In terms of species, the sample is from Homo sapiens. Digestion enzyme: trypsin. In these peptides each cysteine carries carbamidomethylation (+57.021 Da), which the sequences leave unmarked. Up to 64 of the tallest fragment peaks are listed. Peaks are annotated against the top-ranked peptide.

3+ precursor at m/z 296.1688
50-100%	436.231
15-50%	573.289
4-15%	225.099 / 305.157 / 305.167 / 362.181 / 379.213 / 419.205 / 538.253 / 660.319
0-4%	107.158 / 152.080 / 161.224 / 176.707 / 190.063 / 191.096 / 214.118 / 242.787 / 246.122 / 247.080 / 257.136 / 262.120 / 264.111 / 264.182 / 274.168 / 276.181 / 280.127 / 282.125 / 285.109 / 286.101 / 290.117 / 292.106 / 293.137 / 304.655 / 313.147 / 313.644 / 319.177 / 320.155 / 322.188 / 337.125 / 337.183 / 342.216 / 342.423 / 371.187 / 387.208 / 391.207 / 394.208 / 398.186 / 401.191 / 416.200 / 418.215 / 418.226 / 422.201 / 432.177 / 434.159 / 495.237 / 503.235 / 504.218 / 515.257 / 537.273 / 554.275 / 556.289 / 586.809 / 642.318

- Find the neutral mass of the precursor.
  885.485 Da, which is the difference m/z − 1.00728 multiplied by 3.

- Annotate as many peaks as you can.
  322.188 (y_2) | 379.213 (y_3) | 436.231 (y_4) | 573.289 (y_5) | 660.319 (y_6) | 387.208 (y_7^2+) | 305.157 (y_2-17) | 362.181 (y_3-17) | 419.205 (y_4-17) | 642.318 (y_6-18) | 225.099 (SH internal) | 262.120 (GGF internal)

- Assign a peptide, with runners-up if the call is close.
  ILSHGGFR
Match probability: 99%

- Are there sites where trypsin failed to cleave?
  None were missed.

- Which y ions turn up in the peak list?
  y2, y3, y4, y5, y6 and y7.